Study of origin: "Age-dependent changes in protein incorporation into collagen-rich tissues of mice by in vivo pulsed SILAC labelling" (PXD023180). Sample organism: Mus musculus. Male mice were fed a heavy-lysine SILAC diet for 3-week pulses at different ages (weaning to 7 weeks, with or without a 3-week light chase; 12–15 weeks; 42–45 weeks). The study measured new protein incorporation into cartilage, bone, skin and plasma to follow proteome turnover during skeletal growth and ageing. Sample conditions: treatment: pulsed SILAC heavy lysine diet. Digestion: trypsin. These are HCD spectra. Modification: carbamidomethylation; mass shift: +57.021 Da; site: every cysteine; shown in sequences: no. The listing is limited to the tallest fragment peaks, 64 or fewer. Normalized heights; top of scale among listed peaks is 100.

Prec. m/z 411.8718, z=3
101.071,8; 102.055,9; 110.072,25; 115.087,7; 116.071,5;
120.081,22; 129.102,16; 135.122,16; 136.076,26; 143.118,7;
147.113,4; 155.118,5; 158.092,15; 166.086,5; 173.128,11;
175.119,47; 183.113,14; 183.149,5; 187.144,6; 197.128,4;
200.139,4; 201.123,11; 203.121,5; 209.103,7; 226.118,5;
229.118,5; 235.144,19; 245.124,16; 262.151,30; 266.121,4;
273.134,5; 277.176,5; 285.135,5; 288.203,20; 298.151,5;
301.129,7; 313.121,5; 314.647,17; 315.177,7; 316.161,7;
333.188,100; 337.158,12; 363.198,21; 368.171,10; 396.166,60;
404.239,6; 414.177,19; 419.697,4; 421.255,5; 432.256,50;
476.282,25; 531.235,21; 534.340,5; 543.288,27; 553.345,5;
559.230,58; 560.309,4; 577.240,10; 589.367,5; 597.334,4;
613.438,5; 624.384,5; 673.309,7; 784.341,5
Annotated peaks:
- y1, 175.12
- y2, 262.15
- y3, 333.19
- y4, 432.26
- y5, 560.31
- b3, 414.18
- b4, 577.24
- y1-NH3, 158.09
- y2-NH3, 245.12
- y3-H2O, 315.18
- y3-NH3, 316.16
- y5-NH3, 543.29
- b3-H2O, 396.17
- b4-H2O, 559.23
- b6-H2O, 784.34
- a1, 102.06
- internal PQ, 226.12
- internal HY-CO, 273.13
- internal FH, 285.14
- internal HY, 301.13
- Q immonium, 101.07
- H immonium, 110.07
- F immonium, 120.08
- Y immonium, 136.08
Suggested sequence: EFHYPQVASR
Estimated confidence: almost certain, 99%
Alternatives: none in contention
Chemical formula: C56H80N16O16 | Mass error: -0.2 ppm | Intensity explained: 62% | Bond coverage: 7 of 9 | Protein: Matrix extracellular phosphoglycoprotein (Mepe, Q8K4L6) | Location: 305-314 | Protein's organism: Mus musculus | Residues whose order the peaks leave open: E1-H3